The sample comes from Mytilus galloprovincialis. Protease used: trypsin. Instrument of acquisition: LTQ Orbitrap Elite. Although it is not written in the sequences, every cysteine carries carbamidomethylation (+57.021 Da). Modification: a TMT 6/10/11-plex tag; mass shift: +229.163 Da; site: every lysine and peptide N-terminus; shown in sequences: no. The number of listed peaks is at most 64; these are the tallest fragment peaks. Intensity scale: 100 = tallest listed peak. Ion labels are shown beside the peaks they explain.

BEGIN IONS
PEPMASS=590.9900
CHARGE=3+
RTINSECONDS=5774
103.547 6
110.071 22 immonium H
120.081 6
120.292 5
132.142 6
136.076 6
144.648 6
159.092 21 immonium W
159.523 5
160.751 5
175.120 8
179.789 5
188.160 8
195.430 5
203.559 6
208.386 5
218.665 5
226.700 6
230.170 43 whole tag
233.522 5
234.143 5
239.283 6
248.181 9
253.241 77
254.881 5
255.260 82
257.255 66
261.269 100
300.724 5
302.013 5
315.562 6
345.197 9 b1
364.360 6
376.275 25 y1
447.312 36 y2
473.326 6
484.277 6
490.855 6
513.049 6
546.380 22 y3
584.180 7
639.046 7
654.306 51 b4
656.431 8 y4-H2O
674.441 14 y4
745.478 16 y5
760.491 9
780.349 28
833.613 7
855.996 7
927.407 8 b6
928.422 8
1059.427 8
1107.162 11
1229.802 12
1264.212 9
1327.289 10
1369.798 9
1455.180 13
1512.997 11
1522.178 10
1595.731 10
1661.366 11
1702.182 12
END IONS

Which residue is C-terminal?
Lysine, symbol K.

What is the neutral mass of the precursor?
1769.948 Da. Working: subtract the proton mass 1.00728 from the m/z, then multiply by 3.

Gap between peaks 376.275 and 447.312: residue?
Measured gap 71.037 versus residue mass 71.037: a match to alanine (A).

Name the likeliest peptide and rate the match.
DHGDWSVAQVAK
Est. probability: 99%

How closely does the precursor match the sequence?
The calculated value is m/z 590.9895, and the resulting error is +0.9 ppm.

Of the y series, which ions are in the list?
y1, y2, y3, y4 and y5.